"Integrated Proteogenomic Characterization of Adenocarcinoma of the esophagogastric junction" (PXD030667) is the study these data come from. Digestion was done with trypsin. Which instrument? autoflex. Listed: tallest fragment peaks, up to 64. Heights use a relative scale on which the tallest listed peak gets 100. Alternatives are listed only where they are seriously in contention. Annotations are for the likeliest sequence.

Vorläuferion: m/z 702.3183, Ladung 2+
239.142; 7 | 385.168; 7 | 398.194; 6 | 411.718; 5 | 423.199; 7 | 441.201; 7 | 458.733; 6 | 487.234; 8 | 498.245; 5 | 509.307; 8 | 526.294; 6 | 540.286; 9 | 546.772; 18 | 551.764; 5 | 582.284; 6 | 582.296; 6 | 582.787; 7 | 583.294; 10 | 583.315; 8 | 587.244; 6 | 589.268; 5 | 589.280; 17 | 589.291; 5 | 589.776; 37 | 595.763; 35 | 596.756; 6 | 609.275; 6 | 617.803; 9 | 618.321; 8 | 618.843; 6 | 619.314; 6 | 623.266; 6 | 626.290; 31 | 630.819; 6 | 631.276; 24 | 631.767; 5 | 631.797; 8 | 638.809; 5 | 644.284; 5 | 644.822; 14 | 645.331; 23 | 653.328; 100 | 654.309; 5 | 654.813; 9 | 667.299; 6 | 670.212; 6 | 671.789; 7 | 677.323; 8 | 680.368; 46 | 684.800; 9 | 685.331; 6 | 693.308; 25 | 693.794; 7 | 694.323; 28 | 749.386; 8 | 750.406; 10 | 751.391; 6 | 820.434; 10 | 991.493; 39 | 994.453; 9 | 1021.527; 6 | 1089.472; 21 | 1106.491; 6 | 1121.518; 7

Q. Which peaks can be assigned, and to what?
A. 526.294 -> y_4; 583.315 -> y_5 +G; 680.368 -> y_6 +P; 1089.472 -> y_10; 595.763 -> y_11++ +T; 631.276 -> y_12++ +A; 749.386 -> y_7-H3PO4; 820.434 -> y_8-H3PO4; 991.493 -> y_10-H3PO4; 546.772 -> y_11-H3PO4++; 587.244 -> y_11-NH3++; 582.296 -> y_12-H3PO4++; 617.803 -> y_13-H3PO4++; 626.290 -> b_8-H3PO4; 1021.527 -> b_12-H3PO4; 653.328 -> prec-H3PO4++; 693.308 -> prec-H2O++; 693.794 -> prec-NH3++

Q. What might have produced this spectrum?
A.
1. AAATGNAS[Phospho]PGKLEH (prob. 99%)

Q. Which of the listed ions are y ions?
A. y4, y5, y6, y10, y11 and y12.

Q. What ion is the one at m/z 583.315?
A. Ion: y_5. m/z: 583.315. Corresponds to the last 5 residues (GKLEH), charge 1+.